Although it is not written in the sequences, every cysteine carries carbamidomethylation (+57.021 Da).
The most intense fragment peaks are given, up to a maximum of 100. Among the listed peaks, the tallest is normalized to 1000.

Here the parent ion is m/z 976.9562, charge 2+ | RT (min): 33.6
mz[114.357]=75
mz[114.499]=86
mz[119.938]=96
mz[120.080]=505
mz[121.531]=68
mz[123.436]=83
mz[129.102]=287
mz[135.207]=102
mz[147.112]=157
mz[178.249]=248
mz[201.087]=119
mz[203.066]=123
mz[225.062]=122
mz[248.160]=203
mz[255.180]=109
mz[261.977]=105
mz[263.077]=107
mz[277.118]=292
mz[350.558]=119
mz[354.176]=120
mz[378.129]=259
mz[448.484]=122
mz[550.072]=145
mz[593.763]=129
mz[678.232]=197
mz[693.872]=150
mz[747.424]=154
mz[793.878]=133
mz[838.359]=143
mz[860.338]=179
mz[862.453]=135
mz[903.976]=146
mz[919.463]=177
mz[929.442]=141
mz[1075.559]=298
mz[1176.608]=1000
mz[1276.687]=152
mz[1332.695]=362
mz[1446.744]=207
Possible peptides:
1. DDFENGVTVGGDKEELTK (confidence 99%)
Modifications: none | Molecular formula: C82H129N21O34 | Calculated mass: 1951.9011 Da | Share of listed intensity explained: 62% | Cleavages seen: 11 of 17 | Measured neutral mass: 1951.898 Da | Order not fixed by the main ion series: D1-F3, V9-G10, K13-L16
Fragment annotation: y11 = 1176.608 | Imm-F = 120.080 | y13 = 1332.695 | y10 = 1075.559 | internal FE = 277.118 | y1-H2O = 129.102 | b3 = 378.129 | y14 = 1446.744 | y2 = 248.160 | b6 = 678.232 | b8-H2O = 860.338 | y8 = 919.463 | y1 = 147.112 | y6 = 747.424 | y7 = 862.453 | a2 = 203.066

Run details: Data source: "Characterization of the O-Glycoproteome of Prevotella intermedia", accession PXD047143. Biological source: Prevotella intermedia ATCC 25611 = DSM 20706. The sample: strain: ATCC 25611. Proteins were cut into peptides with trypsin. Instrument = Orbitrap Fusion Lumos.